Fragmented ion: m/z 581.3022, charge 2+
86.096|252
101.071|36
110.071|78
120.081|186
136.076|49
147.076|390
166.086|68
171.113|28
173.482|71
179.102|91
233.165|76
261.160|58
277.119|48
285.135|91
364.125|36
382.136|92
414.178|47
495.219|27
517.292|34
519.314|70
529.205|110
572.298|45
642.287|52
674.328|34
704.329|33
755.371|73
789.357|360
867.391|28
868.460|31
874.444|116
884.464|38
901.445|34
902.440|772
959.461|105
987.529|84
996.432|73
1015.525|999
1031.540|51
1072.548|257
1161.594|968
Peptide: FIFHEDLLGA
Reliability: near certain, 99%
Calculated monoisotopic mass: 1160.5866 Da; Explained intensity: 84%; Bonds covered: 6 of 9; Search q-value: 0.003; Protein match: Uncharacterized protein KIAA0232 (KIAA0232, Q92628); Location: 1015-1024; Observed mass: 1160.590 Da
Explained peaks:
- immonium L/I, 86.096
- immonium H, 110.071
- immonium F, 120.081
- y2, 147.076
- int. LG, 171.113
- a2, 233.165
- b2, 261.160
- int. FH, 285.135
- int. HED-H2O, 364.125
- int. HED, 382.136
- int. FHE, 414.178
- int. HEDL, 495.219
- int. FHED, 529.205
- prec-H2O²⁺, 572.298
- b5, 674.328
- b6, 789.357
- a7, 874.444
- y8, 901.445
- b7, 902.440
- a8, 987.529
- b8, 1015.525
- b9, 1072.548
- prec, 1161.594

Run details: Sample: Homo sapiens. Experimental condition: run type: fraction series; strain: SK-N-MC expressing HLA-A*02:01; material: cells; health: Ewing sarcoma; treatment: untreated; extract: HLA class I peptides (bb7.2 immunoprecipitation); fraction: 2. Measurement was carried out with no protease digestion. Note that the instrument was Orbitrap Fusion.